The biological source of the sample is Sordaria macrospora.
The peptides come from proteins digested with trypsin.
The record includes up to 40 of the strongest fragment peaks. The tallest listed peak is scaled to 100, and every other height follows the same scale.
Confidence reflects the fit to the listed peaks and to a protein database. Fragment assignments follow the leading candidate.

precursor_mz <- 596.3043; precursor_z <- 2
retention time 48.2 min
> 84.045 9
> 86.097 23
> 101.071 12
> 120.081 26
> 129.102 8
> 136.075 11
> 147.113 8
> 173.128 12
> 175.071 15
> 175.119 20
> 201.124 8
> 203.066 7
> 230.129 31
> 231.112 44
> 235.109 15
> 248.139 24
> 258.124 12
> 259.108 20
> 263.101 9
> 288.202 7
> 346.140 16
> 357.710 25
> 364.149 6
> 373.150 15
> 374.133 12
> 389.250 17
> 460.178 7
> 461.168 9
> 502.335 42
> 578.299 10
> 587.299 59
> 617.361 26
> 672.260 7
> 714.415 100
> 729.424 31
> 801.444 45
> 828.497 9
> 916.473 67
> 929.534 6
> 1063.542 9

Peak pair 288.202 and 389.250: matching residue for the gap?
The gap amounts to 101.048; the matching residue is threonine (T) at residue mass 101.048.

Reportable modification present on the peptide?
None to report.

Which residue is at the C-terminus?
Arginine, symbol R.

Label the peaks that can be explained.
175.119: y1, 288.202: y2, 389.250: y3, 502.335: y4, 617.361: y5, 714.415: y6, 357.710: y6^2, 801.444: y7, 916.473: y8, 1063.542: y9, 258.124: b2-18, 259.108: b2-17, 373.150: b3-18, 374.133: b3-17, 460.178: b4-18, 461.168: b4-17, 672.260: b6-18, 101.071: a1, 248.139: a2, 587.299: parent-18^2, 175.071: DS-28 internal, 203.066: DS internal, 235.109: FD-28 internal, 263.101: FD internal, 84.045: imm. Q-17, 86.097: imm. L/I, 120.081: imm. F

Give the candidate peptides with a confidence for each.
QFDSPDLTLR
Chance of being right: 99%

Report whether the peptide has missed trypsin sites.
No missed sites.

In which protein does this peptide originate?
Response regulatory domain-containing protein (SMACR_06822, A0A8S8ZIA0), residues 573 to 582.

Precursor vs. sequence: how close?
Error in ppm: +0.8 (calculated m/z 596.3039).